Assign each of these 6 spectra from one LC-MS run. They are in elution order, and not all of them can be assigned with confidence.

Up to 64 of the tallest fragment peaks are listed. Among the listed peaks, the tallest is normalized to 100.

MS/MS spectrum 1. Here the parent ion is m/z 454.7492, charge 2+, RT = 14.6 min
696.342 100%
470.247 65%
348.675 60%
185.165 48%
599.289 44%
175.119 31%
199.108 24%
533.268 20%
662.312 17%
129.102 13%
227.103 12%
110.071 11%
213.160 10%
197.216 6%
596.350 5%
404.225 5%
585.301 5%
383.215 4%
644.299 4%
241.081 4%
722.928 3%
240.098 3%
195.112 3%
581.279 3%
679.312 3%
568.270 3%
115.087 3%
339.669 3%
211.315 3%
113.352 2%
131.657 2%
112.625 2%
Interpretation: VLPESAHR, 0.99
Theoretical neutral mass: 907.4876 Da | Error: -4.1 ppm | Species: Homo sapiens | Residues the ladder does not order: V1-L2, A6-H7
Matched peaks:
| m/z | ion |
|---|---|
| 110.071 | imm H |
| 175.119 | y1 |
| 185.165 | a2 |
| 199.108 | internal-PE-CO |
| 213.160 | b2 |
| 227.103 | internal-PE |
| 339.669 | y6-H2O++ |
| 348.675 | y6++ |
| 383.215 | y3 |
| 470.247 | y4 |
| 581.279 | y5-H2O |
| 599.289 | y5 |
| 679.312 | y6-NH3 |
| 696.342 | y6 |

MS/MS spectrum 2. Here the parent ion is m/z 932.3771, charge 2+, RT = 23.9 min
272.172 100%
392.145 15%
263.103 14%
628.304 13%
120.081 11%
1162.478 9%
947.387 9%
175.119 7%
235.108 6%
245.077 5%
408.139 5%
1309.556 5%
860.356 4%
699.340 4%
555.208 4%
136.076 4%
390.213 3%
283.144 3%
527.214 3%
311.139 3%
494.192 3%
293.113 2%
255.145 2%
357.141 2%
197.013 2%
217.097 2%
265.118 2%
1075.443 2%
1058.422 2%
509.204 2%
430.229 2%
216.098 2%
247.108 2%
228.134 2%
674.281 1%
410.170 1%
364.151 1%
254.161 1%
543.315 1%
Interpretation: none found

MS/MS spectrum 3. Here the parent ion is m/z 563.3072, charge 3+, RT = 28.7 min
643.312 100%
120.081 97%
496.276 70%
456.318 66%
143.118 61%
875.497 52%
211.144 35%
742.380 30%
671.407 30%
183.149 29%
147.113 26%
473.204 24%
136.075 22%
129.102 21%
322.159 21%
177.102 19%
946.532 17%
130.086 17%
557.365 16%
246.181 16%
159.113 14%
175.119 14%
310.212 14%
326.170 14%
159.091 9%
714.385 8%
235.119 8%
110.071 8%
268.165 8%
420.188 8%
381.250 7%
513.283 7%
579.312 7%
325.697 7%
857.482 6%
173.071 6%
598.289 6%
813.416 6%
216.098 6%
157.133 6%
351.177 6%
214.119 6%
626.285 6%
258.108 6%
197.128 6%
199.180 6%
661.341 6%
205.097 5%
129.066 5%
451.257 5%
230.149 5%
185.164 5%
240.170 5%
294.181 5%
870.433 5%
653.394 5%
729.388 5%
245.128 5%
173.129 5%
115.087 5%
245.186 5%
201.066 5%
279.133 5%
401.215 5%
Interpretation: [Carbamidomethyl]-IPLDM[Oxidation]VAGFNTPLVK, 0.70
Matched peaks:
| m/z | ion |
|---|---|
| 120.081 | imm F |
| 129.066 | internal-AG |
| 129.102 | y1-H2O |
| 130.086 | y1-NH3 |
| 143.118 | a1 |
| 147.113 | y1 |
| 177.102 | internal-GF-CO |
| 183.149 | internal-PL-CO |
| 205.097 | internal-GF |
| 211.144 | internal-PL |
| 216.098 | internal-NT |
| 240.170 | a2 |
| 246.181 | y2 |
| 268.165 | b2 |
| 310.212 | internal-PLV |
| 326.170 | internal-PLD |
| 381.250 | b3 |
| 420.188 | internal-GFNT |
| 456.318 | y4 |
| 473.204 | internal-PLDM[Oxidation] |
| 496.276 | b4 |
| 557.365 | y5 |
| 579.312 | b5-CH4SO |
| 643.312 | b5 |
| 653.394 | y6-H2O |
| 671.407 | y6 |
| 714.385 | a6 |
| 742.380 | b6 |
| 813.416 | b7 |
| 857.482 | y8-H2O |
| 870.433 | b8 |
| 875.497 | y8 |
| 946.532 | y9 |

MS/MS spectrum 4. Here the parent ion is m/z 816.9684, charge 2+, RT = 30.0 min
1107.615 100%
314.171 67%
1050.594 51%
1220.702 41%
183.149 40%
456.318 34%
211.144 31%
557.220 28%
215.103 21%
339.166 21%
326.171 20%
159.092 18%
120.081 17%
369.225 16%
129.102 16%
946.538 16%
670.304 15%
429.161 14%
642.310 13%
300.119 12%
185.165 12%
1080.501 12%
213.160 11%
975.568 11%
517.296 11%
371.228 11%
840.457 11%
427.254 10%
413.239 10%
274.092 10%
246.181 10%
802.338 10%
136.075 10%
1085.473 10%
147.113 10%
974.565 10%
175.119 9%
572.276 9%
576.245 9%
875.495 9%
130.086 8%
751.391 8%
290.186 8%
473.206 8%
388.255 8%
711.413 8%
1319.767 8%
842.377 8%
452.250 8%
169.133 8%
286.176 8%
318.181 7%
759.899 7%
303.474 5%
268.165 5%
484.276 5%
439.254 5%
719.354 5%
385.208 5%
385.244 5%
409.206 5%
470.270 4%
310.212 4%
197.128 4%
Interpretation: VDVVLGPIQ[Deamidated]LQTPPR, 0.95
Theoretical neutral mass: 1631.9247 Da | Error: -1.5 ppm | Species: Homo sapiens | Residues the ladder does not order: V1-D2, P7-I8, L10-Q11
Matched peaks:
| m/z | ion |
|---|---|
| 175.119 | y1 |
| 215.103 | b2 |
| 268.165 | internal-LGP |
| 286.176 | a3 |
| 314.171 | b3 |
| 369.225 | y3 |
| 385.244 | a4 |
| 413.239 | b4 |
| 427.254 | internal-DVVL |
| 470.270 | y4 |
| 484.276 | internal-IQ[Deamidated]LQ |
| 711.413 | y6 |
| 840.457 | y7 |
| 1050.594 | y9 |
| 1107.615 | y10 |
| 1220.702 | y11 |
| 1319.767 | y12 |

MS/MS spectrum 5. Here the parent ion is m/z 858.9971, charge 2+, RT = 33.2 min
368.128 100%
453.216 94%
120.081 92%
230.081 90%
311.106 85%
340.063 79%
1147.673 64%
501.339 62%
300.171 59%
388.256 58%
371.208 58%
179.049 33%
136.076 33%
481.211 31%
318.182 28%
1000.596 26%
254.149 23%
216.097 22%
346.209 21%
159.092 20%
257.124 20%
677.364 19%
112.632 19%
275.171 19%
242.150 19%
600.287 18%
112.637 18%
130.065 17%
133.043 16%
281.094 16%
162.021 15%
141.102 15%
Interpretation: LSQQLFDSALLLLQK, 0.85
Theoretical neutral mass: 1715.9822 Da | Error: -1.5 ppm | Species: Homo sapiens | Residues the ladder does not order: L1-L5, D7-L11, Q14-K15
Matched peaks:
| m/z | ion |
|---|---|
| 120.081 | imm F |
| 275.171 | y2 |
| 388.256 | y3 |
| 501.339 | y4 |
| 1000.596 | y9 |
| 1147.673 | y10 |

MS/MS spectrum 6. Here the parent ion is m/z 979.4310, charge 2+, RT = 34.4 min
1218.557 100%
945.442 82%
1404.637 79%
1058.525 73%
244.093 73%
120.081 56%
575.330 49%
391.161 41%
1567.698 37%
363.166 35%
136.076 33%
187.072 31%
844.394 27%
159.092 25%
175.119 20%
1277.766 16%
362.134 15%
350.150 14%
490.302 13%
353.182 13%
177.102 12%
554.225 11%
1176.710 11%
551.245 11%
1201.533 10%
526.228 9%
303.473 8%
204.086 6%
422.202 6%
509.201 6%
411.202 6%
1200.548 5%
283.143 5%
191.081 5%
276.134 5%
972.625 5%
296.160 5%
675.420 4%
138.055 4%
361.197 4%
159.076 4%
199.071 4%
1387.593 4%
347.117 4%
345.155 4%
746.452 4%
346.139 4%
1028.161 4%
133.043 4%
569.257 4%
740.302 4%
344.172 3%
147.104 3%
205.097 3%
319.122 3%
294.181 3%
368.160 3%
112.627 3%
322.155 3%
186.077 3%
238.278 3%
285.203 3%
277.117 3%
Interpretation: DAGFYWC[Carbamidomethyl]LTN[Ammonia-loss]GDTLWR, 0.70
Matched peaks:
| m/z | ion |
|---|---|
| 120.081 | imm F |
| 133.043 | imm C(cam) |
| 136.076 | imm Y |
| 159.076 | a2 |
| 159.092 | imm W |
| 175.119 | y1 |
| 177.102 | internal-GF-CO |
| 187.072 | b2 |
| 199.071 | internal-TN[Ammonia-loss] |
| 205.097 | internal-GF |
| 244.093 | b3 |
| 276.134 | internal-AGF |
| 319.122 | internal-WC[Carbamidomethyl]-CO |
| 322.155 | internal-YW-CO |
| 344.172 | y2-NH3 |
| 347.117 | internal-WC[Carbamidomethyl] |
| 350.150 | internal-YW |
| 361.197 | y2 |
| 363.166 | a4 |
| 368.160 | internal-GFY |
| 391.161 | b4 |
| 526.228 | a5 |
| 554.225 | b5 |
| 575.330 | y4 |
| 740.302 | b6 |
| 844.394 | y7 |
| 945.442 | y8 |
| 1058.525 | y9 |
| 1200.548 | y10-H2O |
| 1201.533 | y10-NH3 |
| 1218.557 | y10 |
| 1404.637 | y11 |
| 1567.698 | y12 |

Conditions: Taxonomy: Homo sapiens. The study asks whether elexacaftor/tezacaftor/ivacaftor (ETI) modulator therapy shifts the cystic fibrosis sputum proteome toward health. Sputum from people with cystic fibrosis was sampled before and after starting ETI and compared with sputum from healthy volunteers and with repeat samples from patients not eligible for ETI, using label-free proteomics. Enzyme used for proteolysis: trypsin. Source instrument: Q Exactive HF.